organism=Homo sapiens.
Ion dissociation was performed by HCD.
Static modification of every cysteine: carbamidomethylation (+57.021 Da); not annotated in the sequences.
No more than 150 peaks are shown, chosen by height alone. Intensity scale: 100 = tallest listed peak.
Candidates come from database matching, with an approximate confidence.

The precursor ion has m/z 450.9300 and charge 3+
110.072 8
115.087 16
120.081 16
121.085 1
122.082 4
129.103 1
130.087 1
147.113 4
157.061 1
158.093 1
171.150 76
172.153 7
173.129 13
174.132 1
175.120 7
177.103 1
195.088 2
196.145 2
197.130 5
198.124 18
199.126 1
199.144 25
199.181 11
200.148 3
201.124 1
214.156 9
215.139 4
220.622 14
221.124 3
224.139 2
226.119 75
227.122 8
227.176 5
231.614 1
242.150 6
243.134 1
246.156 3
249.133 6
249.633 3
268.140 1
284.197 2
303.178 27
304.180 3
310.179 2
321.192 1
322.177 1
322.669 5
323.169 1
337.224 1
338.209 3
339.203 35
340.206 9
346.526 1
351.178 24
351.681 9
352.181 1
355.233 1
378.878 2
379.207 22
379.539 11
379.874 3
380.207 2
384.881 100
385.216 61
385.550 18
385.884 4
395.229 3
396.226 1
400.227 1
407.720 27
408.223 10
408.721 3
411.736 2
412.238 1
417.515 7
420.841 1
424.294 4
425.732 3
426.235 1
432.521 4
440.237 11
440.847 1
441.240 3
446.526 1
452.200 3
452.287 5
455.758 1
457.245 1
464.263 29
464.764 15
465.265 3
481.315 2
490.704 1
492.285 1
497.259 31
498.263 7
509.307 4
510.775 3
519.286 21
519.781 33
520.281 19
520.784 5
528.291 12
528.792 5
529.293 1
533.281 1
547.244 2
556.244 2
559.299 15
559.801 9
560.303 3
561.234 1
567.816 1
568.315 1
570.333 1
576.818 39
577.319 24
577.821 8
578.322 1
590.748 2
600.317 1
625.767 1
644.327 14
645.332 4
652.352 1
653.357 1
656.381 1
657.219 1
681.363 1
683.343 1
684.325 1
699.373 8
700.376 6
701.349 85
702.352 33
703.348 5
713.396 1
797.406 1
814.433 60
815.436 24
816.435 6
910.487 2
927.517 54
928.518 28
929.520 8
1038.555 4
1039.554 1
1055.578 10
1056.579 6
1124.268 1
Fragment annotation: 175.12 (y(1)), 246.16 (y(2)), 303.18 (y(3)), 440.24 (y(4)), 220.62 (y(4)²⁺), 497.26 (y(5)), 249.13 (y(5)²⁺), 644.33 (y(6)), 322.67 (y(6)²⁺), 701.35 (y(7)), 351.18 (y(7)²⁺), 814.43 (y(8)), 407.72 (y(8)²⁺), 927.52 (y(9)), 464.26 (y(9)²⁺), 1055.58 (y(10)), 528.29 (y(10)²⁺), 576.82 (y(11)²⁺), 384.88 (y(11)³⁺), 199.14 (b(2)), 158.09 (y(1)-NH3), 684.33 (y(7)-NH3), 797.41 (y(8)-NH3), 910.49 (y(9)-NH3), 1038.56 (y(10)-NH3), 519.78 (y(10)-NH3²⁺), 171.15 (a(2)), 195.09 (int(GH)), 197.13 (int(VP)), 198.12 (int(PQ-CO)), 199.18 (int(LL-CO)), 214.16 (int(QL-CO)), 226.12 (int(PQ)), 227.18 (int(LL)), 242.15 (int(QL)), 284.20 (int(LLG)), 339.20 (int(PQL)), 355.23 (int(QLL)), 452.29 (int(PQLL)), 509.31 (int(PQLLG)), 656.38 (int(PQLLGF)), 110.07 (immonium H), 120.08 (immonium F), 121.09 (immonium F 13C), 172.15 (a(2) 13C), 199.13 (int(PQ-CO) 13C), 200.15 (b(2) 13C), 221.12 (y(4)²⁺ 13C), 227.12 (int(PQ) 13C), 249.63 (y(5)²⁺ 13C), 304.18 (y(3) 13C), 323.17 (y(6)²⁺ 13C), 340.21 (int(PQL) 13C), 351.68 (y(7)²⁺ 13C), 352.18 (y(7)²⁺ 13C2), 385.22 (y(11)³⁺ 13C), 385.55 (y(11)³⁺ 13C2), 385.88 (y(11)³⁺ 13C3), 408.22 (y(8)²⁺ 13C), 408.72 (y(8)²⁺ 13C2), 441.24 (y(4) 13C), 464.76 (y(9)²⁺ 13C), 465.27 (y(9)²⁺ 13C2), 498.26 (y(5) 13C), 520.28 (y(10)-NH3²⁺ 13C), 520.78 (y(10)-NH3²⁺ 13C2), 528.79 (y(10)²⁺ 13C), 529.29 (y(10)²⁺ 13C2), 577.32 (y(11)²⁺ 13C), 577.82 (y(11)²⁺ 13C2), 578.32 (y(11)²⁺ 13C3), 645.33 (y(6) 13C), 702.35 (y(7) 13C), 815.44 (y(8) 13C), 816.44 (y(8) 13C2), 928.52 (y(9) 13C), 929.52 (y(9) 13C2), 1039.55 (y(10)-NH3 13C), 1056.58 (y(10) 13C)
Proposed sequence: VVPQLLGFGHGAR
Estimated probability: 0.90
Other candidates: none in contention
Modified residues: none
Chemical formula: C62H99N19O15
Error: +8.4 ppm
Species: Homo sapiens
Measured neutral mass: 1349.768 Da
Residues the ladder does not order: none